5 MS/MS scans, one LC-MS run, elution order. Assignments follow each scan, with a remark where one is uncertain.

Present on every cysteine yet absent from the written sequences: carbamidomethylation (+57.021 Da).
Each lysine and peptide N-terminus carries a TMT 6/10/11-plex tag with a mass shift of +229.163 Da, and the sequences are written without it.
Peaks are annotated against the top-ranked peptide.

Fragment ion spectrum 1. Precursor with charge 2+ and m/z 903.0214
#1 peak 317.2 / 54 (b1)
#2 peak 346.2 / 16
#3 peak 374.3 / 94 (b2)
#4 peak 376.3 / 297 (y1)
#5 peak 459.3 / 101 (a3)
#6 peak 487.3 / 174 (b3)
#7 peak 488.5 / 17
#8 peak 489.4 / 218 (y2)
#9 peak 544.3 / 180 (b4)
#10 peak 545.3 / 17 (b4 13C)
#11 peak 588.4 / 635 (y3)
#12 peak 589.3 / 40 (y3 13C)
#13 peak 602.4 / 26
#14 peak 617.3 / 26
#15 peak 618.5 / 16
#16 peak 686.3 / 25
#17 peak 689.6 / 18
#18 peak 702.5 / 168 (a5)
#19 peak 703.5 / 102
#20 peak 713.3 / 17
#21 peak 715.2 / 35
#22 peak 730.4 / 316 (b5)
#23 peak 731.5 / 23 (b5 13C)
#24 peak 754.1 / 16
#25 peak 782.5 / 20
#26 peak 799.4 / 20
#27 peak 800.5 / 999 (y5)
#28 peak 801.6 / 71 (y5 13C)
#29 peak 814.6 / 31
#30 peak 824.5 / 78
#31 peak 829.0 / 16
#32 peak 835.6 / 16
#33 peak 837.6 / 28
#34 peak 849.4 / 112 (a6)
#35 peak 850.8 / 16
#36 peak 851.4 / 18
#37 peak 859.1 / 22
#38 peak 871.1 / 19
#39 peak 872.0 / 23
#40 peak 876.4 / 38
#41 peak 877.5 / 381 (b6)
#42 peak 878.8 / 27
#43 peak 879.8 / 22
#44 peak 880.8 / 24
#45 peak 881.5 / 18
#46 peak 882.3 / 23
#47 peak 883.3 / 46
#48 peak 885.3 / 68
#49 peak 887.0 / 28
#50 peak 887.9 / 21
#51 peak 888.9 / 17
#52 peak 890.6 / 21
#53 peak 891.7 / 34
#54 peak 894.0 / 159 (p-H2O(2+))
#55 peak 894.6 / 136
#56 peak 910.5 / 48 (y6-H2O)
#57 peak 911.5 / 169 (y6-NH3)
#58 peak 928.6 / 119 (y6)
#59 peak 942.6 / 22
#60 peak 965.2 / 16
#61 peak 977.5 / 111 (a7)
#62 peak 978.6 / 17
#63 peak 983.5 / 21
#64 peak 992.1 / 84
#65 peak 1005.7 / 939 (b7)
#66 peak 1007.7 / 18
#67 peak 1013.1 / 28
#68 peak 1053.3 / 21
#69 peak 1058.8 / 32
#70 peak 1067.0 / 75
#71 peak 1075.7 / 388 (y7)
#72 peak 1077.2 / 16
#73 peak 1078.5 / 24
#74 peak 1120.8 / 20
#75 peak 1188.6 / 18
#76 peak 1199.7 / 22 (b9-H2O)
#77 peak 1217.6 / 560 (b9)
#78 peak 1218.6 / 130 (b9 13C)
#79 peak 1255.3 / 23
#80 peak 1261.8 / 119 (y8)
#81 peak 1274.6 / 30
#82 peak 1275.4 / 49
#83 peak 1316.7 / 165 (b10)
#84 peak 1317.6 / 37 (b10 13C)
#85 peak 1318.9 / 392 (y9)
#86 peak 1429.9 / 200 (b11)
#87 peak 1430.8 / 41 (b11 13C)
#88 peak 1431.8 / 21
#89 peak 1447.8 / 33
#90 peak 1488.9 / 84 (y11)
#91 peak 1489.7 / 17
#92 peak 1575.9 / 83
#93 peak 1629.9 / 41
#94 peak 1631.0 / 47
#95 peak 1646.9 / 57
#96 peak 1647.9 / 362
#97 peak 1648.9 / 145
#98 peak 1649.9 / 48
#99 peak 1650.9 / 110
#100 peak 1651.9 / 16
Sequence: SGIGWFQPDVLK (confident, 99%)

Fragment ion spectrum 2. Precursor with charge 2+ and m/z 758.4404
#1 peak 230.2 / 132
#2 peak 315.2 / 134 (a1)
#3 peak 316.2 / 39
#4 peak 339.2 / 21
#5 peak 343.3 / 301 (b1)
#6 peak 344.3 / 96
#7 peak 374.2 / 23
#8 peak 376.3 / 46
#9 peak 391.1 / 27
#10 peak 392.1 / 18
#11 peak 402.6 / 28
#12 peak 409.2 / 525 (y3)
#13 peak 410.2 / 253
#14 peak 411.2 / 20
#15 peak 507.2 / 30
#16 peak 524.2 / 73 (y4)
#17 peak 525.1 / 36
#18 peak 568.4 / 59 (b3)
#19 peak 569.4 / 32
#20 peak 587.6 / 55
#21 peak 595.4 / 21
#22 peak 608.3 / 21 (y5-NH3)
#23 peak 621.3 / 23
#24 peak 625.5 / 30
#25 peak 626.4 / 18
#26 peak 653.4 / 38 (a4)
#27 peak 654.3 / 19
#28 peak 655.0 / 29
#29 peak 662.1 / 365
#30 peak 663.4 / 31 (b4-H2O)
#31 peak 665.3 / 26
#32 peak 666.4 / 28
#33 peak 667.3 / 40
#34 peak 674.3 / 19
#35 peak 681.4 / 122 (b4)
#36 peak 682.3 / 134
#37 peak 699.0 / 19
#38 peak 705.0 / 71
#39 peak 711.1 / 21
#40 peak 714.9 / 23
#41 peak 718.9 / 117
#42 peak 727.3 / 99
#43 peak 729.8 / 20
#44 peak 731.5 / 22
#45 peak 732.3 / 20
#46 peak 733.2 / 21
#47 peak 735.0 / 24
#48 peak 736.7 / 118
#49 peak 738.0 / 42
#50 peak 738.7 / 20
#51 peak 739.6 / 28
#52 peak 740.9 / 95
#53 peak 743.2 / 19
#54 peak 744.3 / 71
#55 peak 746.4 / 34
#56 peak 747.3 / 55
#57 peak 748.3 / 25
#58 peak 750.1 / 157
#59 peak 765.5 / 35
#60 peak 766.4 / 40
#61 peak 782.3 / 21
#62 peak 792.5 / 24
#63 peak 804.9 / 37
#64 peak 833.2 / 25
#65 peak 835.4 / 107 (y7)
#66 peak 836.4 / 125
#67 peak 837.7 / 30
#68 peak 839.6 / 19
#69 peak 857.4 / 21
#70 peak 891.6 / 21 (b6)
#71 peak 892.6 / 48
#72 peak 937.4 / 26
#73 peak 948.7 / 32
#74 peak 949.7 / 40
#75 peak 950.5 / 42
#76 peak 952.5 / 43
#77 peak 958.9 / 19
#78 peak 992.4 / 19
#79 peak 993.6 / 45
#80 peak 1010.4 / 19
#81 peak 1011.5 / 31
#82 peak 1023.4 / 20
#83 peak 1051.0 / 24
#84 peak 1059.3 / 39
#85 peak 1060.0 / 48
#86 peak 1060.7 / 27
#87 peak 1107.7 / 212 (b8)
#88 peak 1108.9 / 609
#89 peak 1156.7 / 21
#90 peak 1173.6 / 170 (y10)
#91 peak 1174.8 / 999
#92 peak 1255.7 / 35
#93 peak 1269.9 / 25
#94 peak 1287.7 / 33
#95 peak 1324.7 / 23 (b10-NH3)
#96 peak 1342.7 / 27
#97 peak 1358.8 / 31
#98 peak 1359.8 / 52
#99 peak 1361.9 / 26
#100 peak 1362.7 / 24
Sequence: LPQLPITN(deam)FSR (confident, 99%)

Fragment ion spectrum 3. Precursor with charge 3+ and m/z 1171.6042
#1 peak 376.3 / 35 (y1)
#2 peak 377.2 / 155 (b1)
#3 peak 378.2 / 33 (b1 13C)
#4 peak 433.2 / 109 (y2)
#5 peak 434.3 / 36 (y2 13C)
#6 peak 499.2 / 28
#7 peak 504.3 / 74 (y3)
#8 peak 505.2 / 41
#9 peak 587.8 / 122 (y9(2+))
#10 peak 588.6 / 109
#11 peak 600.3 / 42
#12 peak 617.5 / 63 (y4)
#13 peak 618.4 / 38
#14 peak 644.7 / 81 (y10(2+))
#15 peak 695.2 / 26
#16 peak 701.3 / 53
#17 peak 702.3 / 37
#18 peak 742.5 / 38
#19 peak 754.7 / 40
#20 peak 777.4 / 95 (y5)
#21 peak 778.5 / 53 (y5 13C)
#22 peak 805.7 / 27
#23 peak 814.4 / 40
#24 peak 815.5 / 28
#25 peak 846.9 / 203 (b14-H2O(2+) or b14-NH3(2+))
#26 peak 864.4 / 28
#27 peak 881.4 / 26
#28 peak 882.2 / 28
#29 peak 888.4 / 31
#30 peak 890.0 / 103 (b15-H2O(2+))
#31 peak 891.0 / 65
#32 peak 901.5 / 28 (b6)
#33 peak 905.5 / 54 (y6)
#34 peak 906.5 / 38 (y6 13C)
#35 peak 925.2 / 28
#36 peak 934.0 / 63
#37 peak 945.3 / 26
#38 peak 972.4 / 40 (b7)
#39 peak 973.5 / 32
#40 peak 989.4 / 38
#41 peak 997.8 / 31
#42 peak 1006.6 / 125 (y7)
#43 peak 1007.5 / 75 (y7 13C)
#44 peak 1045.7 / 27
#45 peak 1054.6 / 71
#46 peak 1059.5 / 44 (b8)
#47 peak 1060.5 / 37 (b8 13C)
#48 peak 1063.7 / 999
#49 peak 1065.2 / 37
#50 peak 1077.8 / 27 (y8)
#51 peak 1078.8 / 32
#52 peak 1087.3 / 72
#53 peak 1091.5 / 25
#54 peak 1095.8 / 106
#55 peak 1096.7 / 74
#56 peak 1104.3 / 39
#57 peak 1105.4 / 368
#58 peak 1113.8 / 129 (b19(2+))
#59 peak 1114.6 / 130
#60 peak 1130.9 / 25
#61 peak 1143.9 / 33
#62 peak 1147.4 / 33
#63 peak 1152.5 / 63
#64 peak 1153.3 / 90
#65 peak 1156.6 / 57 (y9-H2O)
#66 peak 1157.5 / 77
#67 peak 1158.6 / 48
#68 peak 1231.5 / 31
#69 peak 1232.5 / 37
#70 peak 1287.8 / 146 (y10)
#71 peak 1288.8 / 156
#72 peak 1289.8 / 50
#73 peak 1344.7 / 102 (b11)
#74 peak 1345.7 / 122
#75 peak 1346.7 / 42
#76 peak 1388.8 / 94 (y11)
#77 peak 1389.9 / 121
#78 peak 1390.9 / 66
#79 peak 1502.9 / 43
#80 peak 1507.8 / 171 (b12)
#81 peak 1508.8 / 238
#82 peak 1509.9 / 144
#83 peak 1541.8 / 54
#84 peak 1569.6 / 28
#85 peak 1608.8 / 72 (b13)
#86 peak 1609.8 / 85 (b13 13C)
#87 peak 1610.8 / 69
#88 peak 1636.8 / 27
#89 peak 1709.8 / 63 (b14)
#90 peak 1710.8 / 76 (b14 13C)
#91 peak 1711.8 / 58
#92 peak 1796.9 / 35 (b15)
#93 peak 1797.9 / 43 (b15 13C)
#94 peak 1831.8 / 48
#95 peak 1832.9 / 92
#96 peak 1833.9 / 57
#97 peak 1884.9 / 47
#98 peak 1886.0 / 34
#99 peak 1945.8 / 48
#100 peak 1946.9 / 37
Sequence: FPPSQDASGDLYTTSSQLTLPATQCLAGK (confident, 99%)

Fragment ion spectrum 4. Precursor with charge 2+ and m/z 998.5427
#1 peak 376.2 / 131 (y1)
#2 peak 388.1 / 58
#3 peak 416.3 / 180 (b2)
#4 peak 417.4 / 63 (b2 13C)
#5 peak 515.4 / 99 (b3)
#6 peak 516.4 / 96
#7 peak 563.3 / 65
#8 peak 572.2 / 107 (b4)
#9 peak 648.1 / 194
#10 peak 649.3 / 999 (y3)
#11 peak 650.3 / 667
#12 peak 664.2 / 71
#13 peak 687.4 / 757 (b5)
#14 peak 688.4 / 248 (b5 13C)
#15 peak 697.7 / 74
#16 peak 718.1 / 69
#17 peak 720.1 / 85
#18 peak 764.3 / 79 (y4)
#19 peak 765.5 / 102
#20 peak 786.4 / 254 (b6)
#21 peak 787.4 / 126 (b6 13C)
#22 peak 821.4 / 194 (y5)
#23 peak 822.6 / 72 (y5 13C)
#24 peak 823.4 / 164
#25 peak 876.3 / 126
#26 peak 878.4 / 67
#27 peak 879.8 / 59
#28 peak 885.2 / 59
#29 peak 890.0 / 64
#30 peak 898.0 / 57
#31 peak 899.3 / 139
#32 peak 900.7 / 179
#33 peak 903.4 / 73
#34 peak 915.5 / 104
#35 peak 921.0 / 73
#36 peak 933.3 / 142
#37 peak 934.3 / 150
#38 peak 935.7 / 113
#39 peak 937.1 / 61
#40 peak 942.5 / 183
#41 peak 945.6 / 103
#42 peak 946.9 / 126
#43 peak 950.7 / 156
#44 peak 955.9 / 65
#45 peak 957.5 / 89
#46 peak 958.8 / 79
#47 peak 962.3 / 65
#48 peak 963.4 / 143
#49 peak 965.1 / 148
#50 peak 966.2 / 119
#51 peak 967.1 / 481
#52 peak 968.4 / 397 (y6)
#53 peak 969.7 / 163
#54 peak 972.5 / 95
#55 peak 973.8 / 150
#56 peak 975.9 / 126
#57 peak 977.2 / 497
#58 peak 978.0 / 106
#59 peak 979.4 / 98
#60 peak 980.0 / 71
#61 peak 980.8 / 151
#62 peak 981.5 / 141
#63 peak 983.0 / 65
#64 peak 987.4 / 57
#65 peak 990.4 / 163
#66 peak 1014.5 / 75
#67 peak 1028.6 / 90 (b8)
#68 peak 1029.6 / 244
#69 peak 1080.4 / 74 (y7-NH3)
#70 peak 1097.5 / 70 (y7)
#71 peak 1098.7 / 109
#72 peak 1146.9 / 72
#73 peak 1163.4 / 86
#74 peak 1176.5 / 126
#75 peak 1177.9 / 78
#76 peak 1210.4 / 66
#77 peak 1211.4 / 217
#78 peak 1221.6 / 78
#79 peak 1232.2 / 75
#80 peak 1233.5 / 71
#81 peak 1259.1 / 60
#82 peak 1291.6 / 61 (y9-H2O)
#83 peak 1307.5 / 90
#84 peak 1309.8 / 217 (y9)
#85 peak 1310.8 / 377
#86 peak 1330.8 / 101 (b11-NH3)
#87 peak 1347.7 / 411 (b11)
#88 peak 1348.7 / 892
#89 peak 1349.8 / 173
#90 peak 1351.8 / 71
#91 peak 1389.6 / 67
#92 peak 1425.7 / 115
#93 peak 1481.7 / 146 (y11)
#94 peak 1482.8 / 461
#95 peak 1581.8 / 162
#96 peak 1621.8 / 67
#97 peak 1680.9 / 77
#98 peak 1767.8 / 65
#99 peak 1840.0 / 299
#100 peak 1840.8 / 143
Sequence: SVVGDVLEFGN(deam)SWK (confident, 99%)

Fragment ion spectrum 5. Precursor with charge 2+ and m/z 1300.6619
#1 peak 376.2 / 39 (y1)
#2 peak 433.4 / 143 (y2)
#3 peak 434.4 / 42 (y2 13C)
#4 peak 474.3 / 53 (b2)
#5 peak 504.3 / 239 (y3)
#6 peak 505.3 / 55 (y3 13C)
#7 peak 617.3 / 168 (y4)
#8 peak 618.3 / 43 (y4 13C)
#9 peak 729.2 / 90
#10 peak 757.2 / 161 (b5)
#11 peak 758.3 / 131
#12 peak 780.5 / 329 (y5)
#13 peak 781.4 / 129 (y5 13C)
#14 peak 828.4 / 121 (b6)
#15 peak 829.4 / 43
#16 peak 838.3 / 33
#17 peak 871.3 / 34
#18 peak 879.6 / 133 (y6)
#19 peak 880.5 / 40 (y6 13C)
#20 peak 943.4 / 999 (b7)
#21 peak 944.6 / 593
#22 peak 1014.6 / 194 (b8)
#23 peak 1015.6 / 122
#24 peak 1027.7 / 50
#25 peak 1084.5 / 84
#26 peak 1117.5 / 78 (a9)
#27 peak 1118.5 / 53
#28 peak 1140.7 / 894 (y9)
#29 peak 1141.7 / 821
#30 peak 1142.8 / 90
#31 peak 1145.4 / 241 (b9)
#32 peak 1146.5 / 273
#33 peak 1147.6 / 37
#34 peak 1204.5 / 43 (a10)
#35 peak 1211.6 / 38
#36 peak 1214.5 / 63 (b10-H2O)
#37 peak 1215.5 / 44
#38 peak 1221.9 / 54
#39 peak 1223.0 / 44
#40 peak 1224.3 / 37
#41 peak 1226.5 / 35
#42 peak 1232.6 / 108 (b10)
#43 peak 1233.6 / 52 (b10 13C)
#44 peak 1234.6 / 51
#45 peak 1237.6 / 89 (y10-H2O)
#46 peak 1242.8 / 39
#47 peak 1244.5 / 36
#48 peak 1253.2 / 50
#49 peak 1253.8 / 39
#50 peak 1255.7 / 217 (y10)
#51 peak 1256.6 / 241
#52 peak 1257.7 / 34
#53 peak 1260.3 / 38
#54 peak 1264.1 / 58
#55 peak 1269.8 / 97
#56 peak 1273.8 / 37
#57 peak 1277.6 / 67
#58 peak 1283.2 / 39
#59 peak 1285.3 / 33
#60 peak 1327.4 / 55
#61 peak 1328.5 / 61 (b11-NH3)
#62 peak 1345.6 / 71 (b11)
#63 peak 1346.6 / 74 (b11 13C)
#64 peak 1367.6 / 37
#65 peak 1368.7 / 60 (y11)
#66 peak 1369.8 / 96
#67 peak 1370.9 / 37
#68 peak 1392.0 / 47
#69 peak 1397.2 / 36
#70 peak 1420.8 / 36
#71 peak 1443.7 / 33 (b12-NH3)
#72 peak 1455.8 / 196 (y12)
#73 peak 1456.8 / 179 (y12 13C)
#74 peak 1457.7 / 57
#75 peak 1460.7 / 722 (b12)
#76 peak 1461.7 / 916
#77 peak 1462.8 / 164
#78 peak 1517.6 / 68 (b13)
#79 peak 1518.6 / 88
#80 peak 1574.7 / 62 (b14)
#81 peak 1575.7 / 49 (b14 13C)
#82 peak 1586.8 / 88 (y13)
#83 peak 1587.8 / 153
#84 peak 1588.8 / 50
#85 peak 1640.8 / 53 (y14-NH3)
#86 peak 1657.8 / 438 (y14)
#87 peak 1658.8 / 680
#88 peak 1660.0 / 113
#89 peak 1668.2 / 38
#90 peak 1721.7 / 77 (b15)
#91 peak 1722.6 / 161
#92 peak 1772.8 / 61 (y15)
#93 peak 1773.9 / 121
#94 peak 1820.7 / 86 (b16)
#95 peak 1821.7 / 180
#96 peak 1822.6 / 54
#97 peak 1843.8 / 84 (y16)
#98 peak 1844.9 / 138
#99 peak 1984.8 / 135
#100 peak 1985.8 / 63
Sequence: IMN(-nh3)GEADAMSLDGGFVYIAGK (leaning, 70%)

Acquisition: The sample was sourced from Homo sapiens. Exploratory study of the host proteome in bronchoalveolar lavage fluid supernatant from tuberculosis patients, comparing active pretreatment TB cases with clinically cured patients at the end of standard 6-month therapy (one of whom later relapsed). All ten patient samples were multiplexed in a single TMT 10-plex set and fractionated into 10 fractions before LC-MS. Sample conditions: material: bronchoalveolar lavage fluid supernatant; mixed groups: active TB pretreatment and end of treatment in one TMT set; extract: albumin and IgG depleted, C18 StageTip fractionated peptides; fraction: fraction 7. Enzyme: trypsin. Tandem mass spectra were obtained on Orbitrap Fusion Lumos by means of CID fragmentation. Fragment masses are of low resolution, good to about 0.5 m/z.